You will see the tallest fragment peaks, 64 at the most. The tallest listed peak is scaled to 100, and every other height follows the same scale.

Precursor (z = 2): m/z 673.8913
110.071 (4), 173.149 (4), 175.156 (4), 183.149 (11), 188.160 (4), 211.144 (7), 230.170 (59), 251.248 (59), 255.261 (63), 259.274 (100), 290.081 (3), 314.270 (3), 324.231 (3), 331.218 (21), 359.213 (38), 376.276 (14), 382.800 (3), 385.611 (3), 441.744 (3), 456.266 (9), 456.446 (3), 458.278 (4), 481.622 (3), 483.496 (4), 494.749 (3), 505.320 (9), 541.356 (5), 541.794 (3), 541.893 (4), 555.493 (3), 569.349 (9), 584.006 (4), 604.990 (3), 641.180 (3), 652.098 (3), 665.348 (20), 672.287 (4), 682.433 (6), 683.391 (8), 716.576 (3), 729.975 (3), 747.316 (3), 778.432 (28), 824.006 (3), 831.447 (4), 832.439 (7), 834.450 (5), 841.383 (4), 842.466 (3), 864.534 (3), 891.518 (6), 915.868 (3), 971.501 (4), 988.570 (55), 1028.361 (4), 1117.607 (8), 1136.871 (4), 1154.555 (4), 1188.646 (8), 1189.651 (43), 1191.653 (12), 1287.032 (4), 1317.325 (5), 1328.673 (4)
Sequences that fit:
- [+229.1629]-EPILC[+57.0215]EK[+229.1629], 0.99
PTMs: a TMT 6/10/11-plex tag on the N-terminus, carbamidomethylation on C5 and a TMT 6/10/11-plex tag on K7
Error: -0.1 ppm
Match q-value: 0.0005
Order not fixed by the main ion series: none
Ions assigned: 230.170 = tag ion, 331.218 = a1, 359.213 = b1, 376.276 = y1, 456.266 = b2, 505.320 = y2, 541.356 = a3, 569.349 = b3, 665.348 = y3, 682.433 = b4, 778.432 = y4, 842.466 = b5, 891.518 = y5, 971.501 = b6, 988.570 = y6

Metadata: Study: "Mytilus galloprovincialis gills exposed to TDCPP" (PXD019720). Species of origin: Mytilus galloprovincialis. Sample conditions: run type: fraction series; material: gills; mixed conditions: control, solvent control (acetone) and TDCPP 10 µg/L at 7 and 28 days; extract: high pH reversed-phase peptide fraction; fraction: fraction 3. The proteins had been digested by trypsin. Data were collected on LTQ Orbitrap Elite.